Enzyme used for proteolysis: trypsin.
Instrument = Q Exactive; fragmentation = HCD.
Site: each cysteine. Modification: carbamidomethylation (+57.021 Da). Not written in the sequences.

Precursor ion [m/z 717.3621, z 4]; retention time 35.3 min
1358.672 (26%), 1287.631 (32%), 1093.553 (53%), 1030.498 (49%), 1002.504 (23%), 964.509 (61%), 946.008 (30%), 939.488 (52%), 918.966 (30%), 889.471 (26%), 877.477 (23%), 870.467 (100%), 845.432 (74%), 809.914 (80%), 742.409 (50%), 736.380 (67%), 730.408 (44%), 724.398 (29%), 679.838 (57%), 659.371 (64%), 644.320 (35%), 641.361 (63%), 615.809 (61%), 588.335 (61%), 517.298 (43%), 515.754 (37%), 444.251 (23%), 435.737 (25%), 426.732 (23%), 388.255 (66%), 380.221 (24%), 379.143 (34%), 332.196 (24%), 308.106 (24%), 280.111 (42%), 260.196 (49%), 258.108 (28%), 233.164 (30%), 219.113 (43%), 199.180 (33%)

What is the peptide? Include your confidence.
#1 LLREETQCFAFLAGHESFAAAEGAIK (prob. 99%)

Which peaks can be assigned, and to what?
a2 199.180, int(FA) 219.113, int(AEG) 258.108, y2 260.196, int(CF-CO) 280.111, int(CF) 308.106, int(AFL) 332.196, int(CFA) 379.143, y4 388.255, b7-H2O++ 426.732, b7++ 435.737, b8++ 515.754, y5 517.298, y6 588.335, y12++ 615.809, b5 641.361, y13++ 644.320, y7 659.371, y14++ 679.838, b6-H2O 724.398, y8 730.408, y15++ 736.380, b6 742.409, y16++ 809.914, y17++ 845.432, b7 870.467, y9 877.477, y18++ 918.966, y10 964.509, a8 1002.504, b8 1030.498, y11 1093.553, y13 1287.631, y14 1358.672

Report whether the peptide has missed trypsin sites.
1, located after R3.

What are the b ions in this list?
b5, b6, b7 and b8.